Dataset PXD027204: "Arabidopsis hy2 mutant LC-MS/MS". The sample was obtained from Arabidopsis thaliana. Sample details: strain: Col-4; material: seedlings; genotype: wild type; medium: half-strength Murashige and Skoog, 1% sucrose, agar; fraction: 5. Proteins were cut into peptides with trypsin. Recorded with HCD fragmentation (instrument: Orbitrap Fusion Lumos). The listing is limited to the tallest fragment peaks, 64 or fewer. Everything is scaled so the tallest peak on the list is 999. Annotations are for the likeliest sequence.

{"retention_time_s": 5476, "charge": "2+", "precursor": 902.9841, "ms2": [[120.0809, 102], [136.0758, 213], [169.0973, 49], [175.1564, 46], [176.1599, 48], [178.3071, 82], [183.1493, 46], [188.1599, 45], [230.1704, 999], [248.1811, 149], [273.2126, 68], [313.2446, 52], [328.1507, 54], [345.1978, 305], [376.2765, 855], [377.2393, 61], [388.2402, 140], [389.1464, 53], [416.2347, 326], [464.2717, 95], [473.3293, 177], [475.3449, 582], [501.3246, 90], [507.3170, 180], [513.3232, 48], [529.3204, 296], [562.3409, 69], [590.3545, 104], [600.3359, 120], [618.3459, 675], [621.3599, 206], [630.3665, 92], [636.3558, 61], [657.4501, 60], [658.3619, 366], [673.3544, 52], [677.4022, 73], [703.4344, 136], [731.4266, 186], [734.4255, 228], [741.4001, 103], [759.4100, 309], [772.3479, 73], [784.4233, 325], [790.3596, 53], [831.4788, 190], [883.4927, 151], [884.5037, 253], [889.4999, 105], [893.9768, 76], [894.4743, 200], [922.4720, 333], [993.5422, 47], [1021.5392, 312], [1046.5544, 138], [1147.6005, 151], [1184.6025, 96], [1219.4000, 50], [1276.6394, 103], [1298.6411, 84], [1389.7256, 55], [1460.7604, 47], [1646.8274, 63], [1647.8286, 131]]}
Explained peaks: 136.08 imm Y | 230.17 whole tag | 345.20 b1 | 376.28 y1 | 388.24 a2 | 416.23 b2 | 501.32 a3 | 507.32 y2 | 529.32 b3 | 621.36 y3 | 630.37 a4 | 658.36 b4 | 741.40 b5-H2O | 759.41 b5 | 784.42 y4 | 883.49 y5 | 893.98 prec-H2O(2+) | 894.47 prec-NH3(2+) | 922.47 b6 | 993.54 a7 | 1021.54 b7 | 1046.55 y6 | 1147.60 y7 | 1184.60 b8 | 1276.64 y8 | 1298.64 b9 | 1389.73 y9 | 1460.76 y10
Putative peptide: [TMT6plex]-N[Deamidated]ALETYVYNMK[TMT6plex] (0.99)
Chemical formula: C76[13C]8H131N15[15N]2O24S | Calculated monoisotopic mass: 1803.9483 Da | Neutral mass: 1803.954 Da